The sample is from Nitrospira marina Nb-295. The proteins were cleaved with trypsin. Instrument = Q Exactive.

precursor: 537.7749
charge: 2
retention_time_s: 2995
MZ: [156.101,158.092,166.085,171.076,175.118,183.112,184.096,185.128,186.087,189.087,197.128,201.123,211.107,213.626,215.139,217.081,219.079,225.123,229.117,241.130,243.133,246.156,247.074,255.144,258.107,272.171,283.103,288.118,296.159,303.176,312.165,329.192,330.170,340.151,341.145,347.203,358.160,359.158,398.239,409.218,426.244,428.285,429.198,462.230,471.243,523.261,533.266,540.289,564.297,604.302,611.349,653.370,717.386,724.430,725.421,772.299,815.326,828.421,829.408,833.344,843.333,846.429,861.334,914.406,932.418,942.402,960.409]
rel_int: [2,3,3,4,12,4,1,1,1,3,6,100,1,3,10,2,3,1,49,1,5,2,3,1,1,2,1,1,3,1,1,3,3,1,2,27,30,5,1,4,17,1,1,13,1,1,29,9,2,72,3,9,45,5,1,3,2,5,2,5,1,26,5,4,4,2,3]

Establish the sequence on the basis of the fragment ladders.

Precursor m/z 537.7749, charge 2+, neutral mass 1073.535 Da.

y series | from C-terminus | start H2O + H+ (19.018):
y1 175.118: +156.100 = R
y2 246.156: +71.038 = A
y3 347.203: +101.047 = T
y4 462.230: +115.027 = D
y5 533.266: +71.036 = A
y6 604.302: +71.036 = A
y7 717.386: +113.084 = L/I
y8 846.429: +129.043 = E
From the final y ion to the whole peptide (MH+): 228.11 = tentatively D + L/I, or E + V, order unknown

b series read N-terminus first; origin at a proton (1.007):
b2 229.117: +228.110 = tentatively D + L/I, or E + V, or M + P, order unknown
b3 358.160: +129.043 = E
b4 471.243: +113.083 = L/I

These singly charged ions give only part of the sequence: <228.110>ELAADTAR. L stands for leucine or isoleucine, which have the same mass.

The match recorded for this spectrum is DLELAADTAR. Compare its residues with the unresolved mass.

228.110 Da is DL, whose residues add up to 228.111.
Total: 1073.535 Da calculated, 1073.535 Da from the precursor.

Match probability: 99%
Peak identities: [(175.118, "y1 +R"), (246.156, "y2 +A"), (347.203, "y3 +T"), (462.230, "y4 +D"), (533.266, "y5 +A"), (604.302, "y6 +A"), (717.386, "y7 +L"), (846.429, "y8 +E"), (229.117, "b2 +DL"), (358.160, "b3 +E"), (471.243, "b4 +L"), (158.092, "y1-NH3"), (329.192, "y3-H2O"), (828.421, "y8-H2O"), (211.107, "b2-H2O"), (340.151, "b3-H2O"), (201.123, "a2"), (185.128, "int(LA)"), (189.087, "int(DT-CO)"), (215.139, "int(LE-CO)"), (217.081, "int(DT)"), (225.123, "int(LE-H2O)"), (243.133, "int(LE)"), (258.107, "int(AAD)"), (288.118, "int(ADT)")]